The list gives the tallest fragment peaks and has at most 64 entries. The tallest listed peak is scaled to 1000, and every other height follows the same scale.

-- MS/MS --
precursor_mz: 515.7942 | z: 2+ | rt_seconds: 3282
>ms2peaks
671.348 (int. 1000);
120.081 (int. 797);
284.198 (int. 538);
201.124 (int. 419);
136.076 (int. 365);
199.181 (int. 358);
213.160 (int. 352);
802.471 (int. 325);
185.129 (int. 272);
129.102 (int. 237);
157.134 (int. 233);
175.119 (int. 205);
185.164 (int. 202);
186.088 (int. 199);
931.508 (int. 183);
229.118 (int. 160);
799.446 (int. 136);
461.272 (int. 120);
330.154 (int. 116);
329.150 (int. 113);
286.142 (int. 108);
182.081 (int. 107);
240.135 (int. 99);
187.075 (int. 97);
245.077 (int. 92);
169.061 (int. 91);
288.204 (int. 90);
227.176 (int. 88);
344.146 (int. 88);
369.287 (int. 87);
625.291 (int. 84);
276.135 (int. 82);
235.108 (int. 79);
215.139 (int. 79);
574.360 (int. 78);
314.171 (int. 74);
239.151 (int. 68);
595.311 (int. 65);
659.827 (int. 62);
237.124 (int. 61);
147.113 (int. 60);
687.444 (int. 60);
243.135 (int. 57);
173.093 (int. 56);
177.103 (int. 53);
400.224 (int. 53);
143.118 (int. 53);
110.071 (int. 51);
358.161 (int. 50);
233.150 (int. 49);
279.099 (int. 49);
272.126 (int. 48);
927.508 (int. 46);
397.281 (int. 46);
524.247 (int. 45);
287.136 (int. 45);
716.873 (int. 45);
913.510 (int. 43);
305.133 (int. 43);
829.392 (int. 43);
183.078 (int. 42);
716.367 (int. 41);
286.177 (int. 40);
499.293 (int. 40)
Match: VEDLINTVK (very strong, 99%)
Monoisotopic mass: 1029.5706 Da
Matched intensity: 19%
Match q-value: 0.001
Protein match: Alpha-mannosidase 2C1 (man2c1, A0A8M3B7A6)
Assigned peaks: 129.102 [y1-H2O] | 147.113 [y1] | 201.124 [a2] | 229.118 [b2] | 344.146 [b3] | 461.272 [y4] | 574.360 [y5] | 687.444 [y6] | 802.471 [y7] | 913.510 [y8-H2O] | 931.508 [y8]

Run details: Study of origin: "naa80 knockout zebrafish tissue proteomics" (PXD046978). The sample is from Danio rerio. The sample: material: gut; genotype: wild type. Digestion was done with trypsin. The instrument was Orbitrap Exploris 480, and the fragmentation method was HCD.